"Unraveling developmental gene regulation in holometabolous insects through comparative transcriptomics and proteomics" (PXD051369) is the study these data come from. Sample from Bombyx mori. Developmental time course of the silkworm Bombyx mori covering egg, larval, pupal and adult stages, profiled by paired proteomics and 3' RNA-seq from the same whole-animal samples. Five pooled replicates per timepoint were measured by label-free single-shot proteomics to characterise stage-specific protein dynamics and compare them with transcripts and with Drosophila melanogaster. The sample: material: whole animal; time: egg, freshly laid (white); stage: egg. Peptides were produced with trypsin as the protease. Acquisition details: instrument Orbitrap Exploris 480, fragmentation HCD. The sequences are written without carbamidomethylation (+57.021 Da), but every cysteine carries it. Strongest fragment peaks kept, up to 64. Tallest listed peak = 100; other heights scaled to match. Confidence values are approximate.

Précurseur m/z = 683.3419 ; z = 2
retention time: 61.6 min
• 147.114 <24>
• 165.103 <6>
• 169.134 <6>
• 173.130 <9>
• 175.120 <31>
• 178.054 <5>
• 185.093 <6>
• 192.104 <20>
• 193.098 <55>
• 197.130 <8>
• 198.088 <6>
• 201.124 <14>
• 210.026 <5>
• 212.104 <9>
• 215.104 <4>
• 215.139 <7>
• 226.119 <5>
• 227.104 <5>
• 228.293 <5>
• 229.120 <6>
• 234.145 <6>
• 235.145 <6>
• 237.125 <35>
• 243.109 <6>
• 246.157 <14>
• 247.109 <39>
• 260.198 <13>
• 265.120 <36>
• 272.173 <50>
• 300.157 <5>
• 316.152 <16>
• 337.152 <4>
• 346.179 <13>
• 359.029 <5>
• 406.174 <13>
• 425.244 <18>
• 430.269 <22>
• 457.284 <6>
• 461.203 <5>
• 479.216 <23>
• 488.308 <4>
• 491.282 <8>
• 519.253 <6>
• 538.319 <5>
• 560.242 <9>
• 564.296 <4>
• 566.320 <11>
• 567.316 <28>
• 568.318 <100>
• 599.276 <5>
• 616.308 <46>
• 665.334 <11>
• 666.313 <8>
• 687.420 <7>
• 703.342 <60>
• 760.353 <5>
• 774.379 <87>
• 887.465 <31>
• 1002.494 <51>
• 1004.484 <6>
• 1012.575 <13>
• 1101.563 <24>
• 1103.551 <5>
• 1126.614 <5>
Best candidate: YTVDIASPSGEAR (confidence 99%)
Calculated mass: 1364.6572 Da | Precursor mass error: +8.8 ppm | Bond coverage: 9 of 12 | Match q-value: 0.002 | Observed mass: 1364.669 Da
Explained peaks: 774.379 -> y8, 703.342 -> y7, 1002.494 -> y10, 616.308 -> y6, 247.109 -> b2-H2O, 265.120 -> b2, 237.125 -> a2, 175.120 -> y1, 887.465 -> y9, 1101.563 -> y11, 479.216 -> b4, 316.152 -> int. TVD, 246.157 -> y2, 201.124 -> int. TV, 346.179 -> b3-H2O, 173.130 -> int. TV-CO, 185.093 -> int. SP, 229.120 -> int. DI, 519.253 -> y5, 300.157 -> int. DIA, 599.276 -> y6-NH3, 461.203 -> b4-H2O, 215.104 -> int. VD